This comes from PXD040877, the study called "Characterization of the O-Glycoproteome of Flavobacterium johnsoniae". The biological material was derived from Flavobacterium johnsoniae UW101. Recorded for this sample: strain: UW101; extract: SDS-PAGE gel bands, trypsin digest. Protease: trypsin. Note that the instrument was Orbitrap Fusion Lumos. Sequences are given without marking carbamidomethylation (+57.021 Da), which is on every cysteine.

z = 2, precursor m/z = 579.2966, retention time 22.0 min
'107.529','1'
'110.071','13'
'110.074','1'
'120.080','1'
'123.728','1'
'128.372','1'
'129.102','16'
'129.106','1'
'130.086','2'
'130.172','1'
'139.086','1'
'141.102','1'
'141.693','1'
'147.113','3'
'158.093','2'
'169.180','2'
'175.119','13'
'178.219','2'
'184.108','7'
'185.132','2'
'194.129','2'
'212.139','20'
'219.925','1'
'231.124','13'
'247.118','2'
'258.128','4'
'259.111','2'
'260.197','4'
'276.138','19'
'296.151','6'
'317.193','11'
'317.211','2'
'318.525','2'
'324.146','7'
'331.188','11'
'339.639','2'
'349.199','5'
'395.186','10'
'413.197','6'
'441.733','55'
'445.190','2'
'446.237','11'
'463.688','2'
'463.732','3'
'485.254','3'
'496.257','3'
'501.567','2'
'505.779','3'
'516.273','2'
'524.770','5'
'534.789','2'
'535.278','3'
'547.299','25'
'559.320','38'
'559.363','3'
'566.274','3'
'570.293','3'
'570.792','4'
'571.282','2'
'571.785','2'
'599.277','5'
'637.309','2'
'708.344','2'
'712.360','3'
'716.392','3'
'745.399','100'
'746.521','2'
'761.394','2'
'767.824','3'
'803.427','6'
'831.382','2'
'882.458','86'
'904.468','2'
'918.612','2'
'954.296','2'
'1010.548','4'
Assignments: 175.119 y1 | 317.193 y3 | 446.237 y4 | 559.320 y5 | 745.399 y6 | 882.458 y7 | 441.733 y7²⁺ | 1010.548 y8 | 505.779 y8²⁺ | 276.138 b2 | 413.197 b3 | 599.277 b4 | 712.360 b5 | 158.093 y1-NH3 | 212.139 b2-CH4SO | 258.128 b2-H2O | 259.111 b2-NH3 | 349.199 b3-CH4SO | 395.186 b3-H2O | 535.278 b4-CH4SO | 571.282 a4 | 547.299 precursor-CH4SO²⁺ | 570.293 precursor-H2O²⁺ | 296.151 internal-HW-CO | 324.146 internal-HW | 566.274 internal-HWIE | 110.071 immonium H | 570.792 precursor-H2O²⁺ M+1
Possible peptides:
* M[Oxidation]KHWIEAAR [secure]
Error: -2.2 ppm
Matched intensity: 76%
Protein: 1,4-dihydroxy-2-naphthoate octaprenyltransferase (menA, A5FG71)
Species: Flavobacterium johnsoniae
Order not fixed by the main ion series: none